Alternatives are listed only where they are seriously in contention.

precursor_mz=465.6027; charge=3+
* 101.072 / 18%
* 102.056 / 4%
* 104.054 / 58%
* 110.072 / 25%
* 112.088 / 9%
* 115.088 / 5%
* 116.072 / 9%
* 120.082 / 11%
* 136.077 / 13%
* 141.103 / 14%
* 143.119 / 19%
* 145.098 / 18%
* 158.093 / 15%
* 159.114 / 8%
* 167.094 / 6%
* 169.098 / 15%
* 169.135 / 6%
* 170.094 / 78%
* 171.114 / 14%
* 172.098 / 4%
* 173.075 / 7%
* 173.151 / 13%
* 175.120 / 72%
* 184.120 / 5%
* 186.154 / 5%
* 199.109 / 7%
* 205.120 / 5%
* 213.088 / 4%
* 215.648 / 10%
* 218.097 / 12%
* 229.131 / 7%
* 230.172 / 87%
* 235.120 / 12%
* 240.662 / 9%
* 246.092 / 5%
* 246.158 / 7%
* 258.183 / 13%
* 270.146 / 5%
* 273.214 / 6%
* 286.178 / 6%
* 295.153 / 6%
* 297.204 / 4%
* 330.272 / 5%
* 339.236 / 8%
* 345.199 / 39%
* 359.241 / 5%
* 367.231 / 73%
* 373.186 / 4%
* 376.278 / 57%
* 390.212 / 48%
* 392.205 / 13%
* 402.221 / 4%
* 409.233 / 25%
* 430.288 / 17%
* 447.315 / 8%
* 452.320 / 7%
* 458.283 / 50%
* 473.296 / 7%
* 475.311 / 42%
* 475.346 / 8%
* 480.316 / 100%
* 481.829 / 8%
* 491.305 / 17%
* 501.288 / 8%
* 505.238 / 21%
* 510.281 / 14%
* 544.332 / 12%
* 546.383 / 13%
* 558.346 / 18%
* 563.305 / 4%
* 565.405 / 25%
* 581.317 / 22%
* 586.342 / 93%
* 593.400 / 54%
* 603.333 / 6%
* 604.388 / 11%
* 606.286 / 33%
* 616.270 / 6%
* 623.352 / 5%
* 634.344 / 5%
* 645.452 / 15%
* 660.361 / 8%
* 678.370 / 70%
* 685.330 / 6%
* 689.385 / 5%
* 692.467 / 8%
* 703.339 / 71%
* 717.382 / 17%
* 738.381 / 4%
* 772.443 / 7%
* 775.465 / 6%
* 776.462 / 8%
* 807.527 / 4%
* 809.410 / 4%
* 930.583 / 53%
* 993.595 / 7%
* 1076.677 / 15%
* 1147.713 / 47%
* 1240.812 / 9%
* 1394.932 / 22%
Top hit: (+229.16)-HLLVPTDGSAR (confidence 0.99)
Elemental formula: C58[13C]4H104N17[15N]O18
Theoretical neutral mass: 1393.7881 Da
Error: -1.3 ppm
Explained intensity: 36%
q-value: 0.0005
Taxon: Cupriavidus necator
Neutral mass: 1393.786 Da
Order not shown by the fragments: G8-S9
Labelled peaks:
| m/z | ion |
|---|---|
| 110.07 | immonium H |
| 112.09 | immonium R-NH3 |
| 158.09 | y_1-NH3 |
| 175.12 | y_1 |
| 184.12 | b_1(2+) |
| 229.13 | y_2-NH3 |
| 230.17 | cleaved tag |
| 240.66 | b_2(2+) |
| 246.16 | y_2 |
| 297.20 | b_3(2+) |
| 339.24 | a_1 |
| 367.23 | b_1 |
| 373.19 | y_4-NH3 |
| 390.21 | y_4 |
| 452.32 | a_2 |
| 480.32 | b_2 |
| 505.24 | y_5 |
| 565.41 | a_3 |
| 593.40 | b_3 |
| 606.29 | y_6 |
| 685.33 | y_7-H2O |
| 692.47 | b_4 |
| 703.34 | y_7 |

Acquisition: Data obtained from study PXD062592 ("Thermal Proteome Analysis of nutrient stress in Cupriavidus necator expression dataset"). The sample material stems from Cupriavidus necator H16. Experimental condition: strain: H16; material: cells. Proteins were cut into peptides with trypsin. These spectra were measured on Q Exactive. Processing: isotope clusters collapsed and converted to charge 1; other peaks left as measured.